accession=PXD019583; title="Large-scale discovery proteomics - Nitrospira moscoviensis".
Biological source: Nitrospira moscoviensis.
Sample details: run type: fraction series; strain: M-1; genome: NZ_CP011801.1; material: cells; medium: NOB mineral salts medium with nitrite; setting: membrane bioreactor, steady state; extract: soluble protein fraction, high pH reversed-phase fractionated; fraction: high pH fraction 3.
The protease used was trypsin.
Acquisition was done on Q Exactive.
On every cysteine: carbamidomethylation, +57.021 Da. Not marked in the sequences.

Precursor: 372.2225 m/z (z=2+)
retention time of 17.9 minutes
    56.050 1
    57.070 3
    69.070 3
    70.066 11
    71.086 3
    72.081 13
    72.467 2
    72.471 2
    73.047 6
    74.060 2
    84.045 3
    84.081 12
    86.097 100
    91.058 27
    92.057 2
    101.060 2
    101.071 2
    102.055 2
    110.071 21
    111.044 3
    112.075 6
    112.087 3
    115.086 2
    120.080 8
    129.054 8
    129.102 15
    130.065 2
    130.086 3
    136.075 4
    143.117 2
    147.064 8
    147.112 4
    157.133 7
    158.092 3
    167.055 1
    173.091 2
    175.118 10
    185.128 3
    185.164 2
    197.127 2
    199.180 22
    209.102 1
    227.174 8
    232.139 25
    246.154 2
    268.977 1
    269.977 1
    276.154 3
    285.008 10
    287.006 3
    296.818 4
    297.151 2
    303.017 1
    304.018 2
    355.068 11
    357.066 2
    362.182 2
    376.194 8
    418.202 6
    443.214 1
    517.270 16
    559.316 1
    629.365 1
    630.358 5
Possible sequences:
  ILVADGR	near certain
Theoretical neutral mass: 742.4337 Da | Explained intensity: 47% | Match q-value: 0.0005 | Precursor neutral mass: 742.430 Da
Ions assigned:
* 175.118 = y_1
* 232.139 = y_2
* 418.202 = y_4
* 517.270 = y_5
* 630.358 = y_6
* 227.174 = b_2
* 158.092 = y_1-NH3
* 199.180 = a_2
* 72.081 = imm. V
* 86.097 = imm. L/I
* 112.087 = imm. R-NH3